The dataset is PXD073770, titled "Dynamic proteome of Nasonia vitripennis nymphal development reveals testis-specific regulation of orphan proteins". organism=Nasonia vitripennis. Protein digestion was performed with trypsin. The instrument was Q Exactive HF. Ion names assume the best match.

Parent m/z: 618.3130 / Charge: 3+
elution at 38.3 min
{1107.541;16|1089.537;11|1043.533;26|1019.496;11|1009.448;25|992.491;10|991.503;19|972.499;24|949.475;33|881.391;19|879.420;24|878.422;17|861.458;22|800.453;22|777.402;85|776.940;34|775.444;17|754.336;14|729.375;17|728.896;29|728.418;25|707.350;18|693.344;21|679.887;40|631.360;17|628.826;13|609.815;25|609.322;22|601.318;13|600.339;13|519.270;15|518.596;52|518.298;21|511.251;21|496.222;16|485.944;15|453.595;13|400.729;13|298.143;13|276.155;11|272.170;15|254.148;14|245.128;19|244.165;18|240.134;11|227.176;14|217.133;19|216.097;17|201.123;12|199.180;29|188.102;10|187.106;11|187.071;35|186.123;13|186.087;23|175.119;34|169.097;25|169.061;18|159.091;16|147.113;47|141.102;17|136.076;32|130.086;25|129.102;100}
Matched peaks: y1 = 147.113, y2 = 276.155, y7 = 800.453, y7^2+ = 400.729, y9 = 972.499, y10 = 1043.533, y13^2+ = 628.826, y14^2+ = 693.344, y16^3+ = 518.596, b2 = 187.071, y1-H2O = 129.102, y1-NH3 = 130.086, b2-H2O = 169.061, internal PAEGGV = 511.251
Peptide call: EGIPAEGGVAGDGPEKIEK, almost certain
Mods: none
Chemical formula: C79H129N21O30
Monoisotopic mass: 1851.9214 Da
Share of listed intensity explained: 30%
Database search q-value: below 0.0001
Protein: Uncharacterized protein (100119412, A0A7M7G403)
Protein positions: 19-37
Stretches of unproven order: E1-G2, P4-A5, G7-V9, G11-D12, G13-I17